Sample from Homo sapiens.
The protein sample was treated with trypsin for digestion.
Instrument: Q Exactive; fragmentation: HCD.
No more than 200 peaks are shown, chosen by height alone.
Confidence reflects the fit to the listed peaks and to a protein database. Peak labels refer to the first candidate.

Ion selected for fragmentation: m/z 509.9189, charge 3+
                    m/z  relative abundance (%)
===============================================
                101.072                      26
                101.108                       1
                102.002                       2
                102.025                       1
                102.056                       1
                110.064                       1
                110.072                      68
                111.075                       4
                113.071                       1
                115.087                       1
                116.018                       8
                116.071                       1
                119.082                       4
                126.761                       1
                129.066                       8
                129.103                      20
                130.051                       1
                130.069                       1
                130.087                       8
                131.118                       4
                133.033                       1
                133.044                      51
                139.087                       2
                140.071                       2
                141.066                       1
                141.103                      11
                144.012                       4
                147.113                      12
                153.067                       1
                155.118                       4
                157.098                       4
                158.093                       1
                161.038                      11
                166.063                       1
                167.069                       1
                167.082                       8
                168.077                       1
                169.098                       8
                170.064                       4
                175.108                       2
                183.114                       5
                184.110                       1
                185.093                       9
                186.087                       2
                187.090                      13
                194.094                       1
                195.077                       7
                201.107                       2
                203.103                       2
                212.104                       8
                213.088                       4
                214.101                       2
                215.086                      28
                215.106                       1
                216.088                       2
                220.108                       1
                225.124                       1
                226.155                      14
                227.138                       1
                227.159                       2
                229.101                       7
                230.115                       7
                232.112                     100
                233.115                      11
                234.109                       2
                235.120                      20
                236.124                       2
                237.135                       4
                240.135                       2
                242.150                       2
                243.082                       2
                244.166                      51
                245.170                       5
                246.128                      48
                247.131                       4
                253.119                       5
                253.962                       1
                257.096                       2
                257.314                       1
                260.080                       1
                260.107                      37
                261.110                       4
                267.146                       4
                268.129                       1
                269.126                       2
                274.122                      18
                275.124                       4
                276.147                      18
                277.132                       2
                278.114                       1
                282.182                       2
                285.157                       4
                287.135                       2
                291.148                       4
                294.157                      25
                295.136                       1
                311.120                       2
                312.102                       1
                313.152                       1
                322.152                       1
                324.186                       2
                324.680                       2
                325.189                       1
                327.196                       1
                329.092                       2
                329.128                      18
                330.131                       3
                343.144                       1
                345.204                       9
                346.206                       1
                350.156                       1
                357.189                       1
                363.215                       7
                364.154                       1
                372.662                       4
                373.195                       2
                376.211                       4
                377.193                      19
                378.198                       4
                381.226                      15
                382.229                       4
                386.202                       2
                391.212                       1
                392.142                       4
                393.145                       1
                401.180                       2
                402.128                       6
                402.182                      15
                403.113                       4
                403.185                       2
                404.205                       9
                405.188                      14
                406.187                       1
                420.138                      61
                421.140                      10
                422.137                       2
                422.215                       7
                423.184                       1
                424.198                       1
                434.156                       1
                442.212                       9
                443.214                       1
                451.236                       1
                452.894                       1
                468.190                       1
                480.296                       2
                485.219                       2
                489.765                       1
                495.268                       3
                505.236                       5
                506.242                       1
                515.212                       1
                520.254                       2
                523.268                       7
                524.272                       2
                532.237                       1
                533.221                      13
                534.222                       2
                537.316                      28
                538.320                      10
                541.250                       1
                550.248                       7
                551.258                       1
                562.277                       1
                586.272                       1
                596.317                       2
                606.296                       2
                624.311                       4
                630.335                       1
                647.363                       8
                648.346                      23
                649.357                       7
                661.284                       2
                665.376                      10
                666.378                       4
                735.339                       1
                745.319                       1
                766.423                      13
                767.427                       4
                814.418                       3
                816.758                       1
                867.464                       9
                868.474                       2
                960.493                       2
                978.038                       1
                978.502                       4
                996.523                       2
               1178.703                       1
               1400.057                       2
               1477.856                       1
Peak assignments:
232.112 → a2
110.072 → imm H
420.138 → b3
244.166 → y2
133.044 → a1
246.128 → int(C[Carbamidomethyl]L-CO)
260.107 → b2
537.316 → y5
101.072 → imm Q
294.157 → int(GVH)
648.346 → y6-NH3
235.120 → int(HP)
129.103 → y1-H2O
274.122 → int(C[Carbamidomethyl]L)
381.226 → y3
402.182 → int(C[Carbamidomethyl]LQ)
226.155 → y2-H2O
766.423 → y7
533.221 → b4
147.113 → y1
233.115 → a2 isotope
665.376 → y6
538.320 → y5 isotope
421.140 → b3 isotope
185.093 → int(TT-H2O)
867.464 → y8
212.104 → int(QT-H2O)
130.087 → y1-NH3
363.215 → y3-H2O
422.215 → int(QGVH)
230.115 → int(QT)
402.128 → b3-H2O
245.170 → y2 isotope
157.098 → int(GV)
285.157 → int(QGV)
261.110 → b2 isotope
247.131 → int(C[Carbamidomethyl]L-CO) isotope
978.502 → y9-NH3
666.378 → y6 isotope
767.427 → y7 isotope
392.142 → a3
111.075 → imm H isotope
275.124 → int(C[Carbamidomethyl]L) isotope
382.229 → y3 isotope
237.135 → int(VH)
175.108 → int(TT-CO)
186.087 → int(QG)
868.474 → y8 isotope
324.680 → y6-NH3++
386.202 → int(TQGV)
534.222 → b4 isotope
661.284 → b5
242.150 → int(LQ)
480.296 → y4
269.126 → int(TQG-H2O)
403.185 → int(C[Carbamidomethyl]LQ) isotope
203.103 → int(TT)
227.159 → y2-H2O isotope
236.124 → int(HP) isotope
287.135 → int(TQG)
101.108 → imm K
515.212 → b4-H2O
393.145 → a3 isotope
391.212 → int(GVHP)
158.093 → int(QG-CO)
227.138 → y2-NH3
Best match: C[Carbamidomethyl]VC[Carbamidomethyl]LQTTQGVHPK
Confidence in the match: confident
PTMs: carbamidomethylation on C1 and carbamidomethylation on C3; Error: +1.0 ppm; Observed mass: 1526.735 Da; Order not fixed by the main ion series: C1-V2